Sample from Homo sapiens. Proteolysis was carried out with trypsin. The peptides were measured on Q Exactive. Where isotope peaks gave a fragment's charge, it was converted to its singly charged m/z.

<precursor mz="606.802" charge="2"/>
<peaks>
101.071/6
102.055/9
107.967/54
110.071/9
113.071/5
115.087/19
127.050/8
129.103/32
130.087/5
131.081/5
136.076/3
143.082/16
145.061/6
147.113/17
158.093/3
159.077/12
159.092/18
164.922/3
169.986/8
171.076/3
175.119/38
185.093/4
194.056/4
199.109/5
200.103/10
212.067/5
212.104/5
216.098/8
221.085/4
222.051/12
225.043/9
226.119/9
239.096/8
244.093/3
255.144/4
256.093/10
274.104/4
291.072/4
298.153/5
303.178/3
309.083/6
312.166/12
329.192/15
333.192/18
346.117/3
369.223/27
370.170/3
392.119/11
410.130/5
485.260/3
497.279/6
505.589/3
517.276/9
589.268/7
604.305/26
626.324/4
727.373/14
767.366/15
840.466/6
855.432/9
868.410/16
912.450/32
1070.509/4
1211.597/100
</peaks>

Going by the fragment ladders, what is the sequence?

Precursor m/z = 606.802, charge = 2+, neutral mass = 1211.589 Da.

Series: y; read from: C-terminus; start: water plus a proton (19.018):
y1 175.119: +156.101 = R
y3 369.223: +194.104 = perhaps P + P
y4 497.279: +128.056 = Q
y5 626.324: +129.045 = E
y6 727.373: +101.049 = T
y? 855.432: +128.059 = tentatively Q, or A + G, order unknown
y? 912.450: +57.018 = G
y? 1070.509: +158.059 = tentatively A + S, or G + T, order unknown
From the last y ion to the intact peptide (MH+): 142.09 = perhaps A + A

From the N-terminus, the b series, with one proton (1.007) as its origin:
b2 143.082: +142.075 = perhaps A + A
b3 200.103: +57.021 = G

From b 200.103, y 912.450 and the neutral mass: 101.05 = T

These singly charged ions give only part of the sequence: [gap 142.075]GTG[gap 128.059]TEQ[gap 194.104]R.

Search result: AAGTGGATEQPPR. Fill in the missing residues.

142.075 Da is AA, whose residues add up to 142.074.
128.059 Da is GA, whose residues add up to 128.059.
194.104 Da is PP, whose residues add up to 194.106.
Its calculated mass is 1211.589 Da, and the precursor gives 1211.589.

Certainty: 0.99
Peak annotations: 101.07 (imm Q); 102.06 (imm E); 115.09 (a2); 143.08 (b2); 158.09 (y1-NH3); 175.12 (y1); 200.10 (b3); 216.10 (internal GTG); 255.14 (y2-NH3); 369.22 (y3); 497.28 (y4); 626.32 (y5); 727.37 (y6); 855.43 (y8); 912.45 (y9); 1070.51 (y11)